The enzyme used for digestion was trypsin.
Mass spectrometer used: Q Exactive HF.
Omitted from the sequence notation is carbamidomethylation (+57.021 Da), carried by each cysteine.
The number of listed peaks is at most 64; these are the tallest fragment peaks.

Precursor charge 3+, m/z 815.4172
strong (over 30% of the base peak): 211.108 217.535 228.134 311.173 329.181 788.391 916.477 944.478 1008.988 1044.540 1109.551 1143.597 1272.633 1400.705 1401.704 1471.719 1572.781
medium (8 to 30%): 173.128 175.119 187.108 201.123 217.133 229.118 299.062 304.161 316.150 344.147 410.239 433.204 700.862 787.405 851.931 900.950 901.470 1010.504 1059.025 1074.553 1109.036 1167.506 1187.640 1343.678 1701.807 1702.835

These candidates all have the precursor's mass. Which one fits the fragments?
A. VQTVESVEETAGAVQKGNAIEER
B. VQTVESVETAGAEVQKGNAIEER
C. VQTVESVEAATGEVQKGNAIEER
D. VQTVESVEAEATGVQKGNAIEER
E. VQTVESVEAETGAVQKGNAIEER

Best fit: B
Totals of matched b and y ions: 16 for A, 19 for B, 17 for C, 16 for D and 16 for E.

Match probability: 0.99
Identified fragments:
- y_1, 175.119
- y_2, 304.161
- y_3, 433.204
- y_7, 788.391
- y_8, 916.477
- y_10, 1143.597
- y_11, 1272.633
- y_12, 1343.678
- y_13++, 700.862
- y_15, 1572.781
- y_16, 1701.807
- y_17++, 900.950
- y_18++, 944.478
- y_19++, 1008.988
- y_21++, 1109.036
- b_2, 228.134
- b_3, 329.181
- b_10, 1044.540
- b_14, 1400.705
- b_2-NH3, 211.108
- b_3-H2O, 311.173
- b_4-H2O, 410.239
- int TV-CO, 173.128
- int SV, 187.108
- int TV, 201.123
- int VE, 229.118
- int VES, 316.150
- b_14 isotope, 1401.704